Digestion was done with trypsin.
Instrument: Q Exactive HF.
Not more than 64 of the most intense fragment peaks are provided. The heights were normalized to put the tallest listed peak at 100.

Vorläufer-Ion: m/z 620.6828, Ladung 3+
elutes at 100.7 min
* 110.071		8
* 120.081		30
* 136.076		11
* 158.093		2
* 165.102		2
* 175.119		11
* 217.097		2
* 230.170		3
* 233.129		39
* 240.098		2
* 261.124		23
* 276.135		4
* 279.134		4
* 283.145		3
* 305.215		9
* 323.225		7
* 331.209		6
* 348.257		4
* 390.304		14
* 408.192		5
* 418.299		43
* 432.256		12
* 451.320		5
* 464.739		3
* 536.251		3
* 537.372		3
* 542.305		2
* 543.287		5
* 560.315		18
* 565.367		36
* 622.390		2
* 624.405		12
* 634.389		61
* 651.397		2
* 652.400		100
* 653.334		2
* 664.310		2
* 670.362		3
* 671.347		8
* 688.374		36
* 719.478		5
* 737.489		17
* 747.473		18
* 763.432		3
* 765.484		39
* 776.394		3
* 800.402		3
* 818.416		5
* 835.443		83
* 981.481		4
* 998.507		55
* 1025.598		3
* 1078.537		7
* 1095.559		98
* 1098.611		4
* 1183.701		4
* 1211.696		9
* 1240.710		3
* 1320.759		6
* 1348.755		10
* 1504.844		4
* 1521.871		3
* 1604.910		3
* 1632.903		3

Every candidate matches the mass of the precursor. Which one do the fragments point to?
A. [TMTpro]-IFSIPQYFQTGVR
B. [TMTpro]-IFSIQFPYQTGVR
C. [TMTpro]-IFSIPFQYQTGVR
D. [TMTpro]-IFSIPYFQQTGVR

D, i.e. [TMTpro]-IFSIPYFQQTGVR.

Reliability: 0.99
Peak identities:
175.12,y1
331.21,y3
432.26,y4
560.32,y5
688.37,y6
835.44,y7
998.51,y8
1095.56,y9
418.30,b1
565.37,b2
652.40,b3
765.48,b4
1025.60,b6
158.09,y1-NH3
542.31,y5-H2O
543.29,y5-NH3
670.36,y6-H2O
671.35,y6-NH3
818.42,y7-NH3
981.48,y8-NH3
1078.54,y9-NH3
634.39,b3-H2O
747.47,b4-H2O
390.30,a1
537.37,a2
624.41,a3
737.49,a4
233.13,int. PY-CO
261.12,int. PY
276.14,int. FQ
408.19,int. PYF
536.25,int. PYFQ
664.31,int. PYFQQ
120.08,imm. F
136.08,imm. Y
305.22,intact tag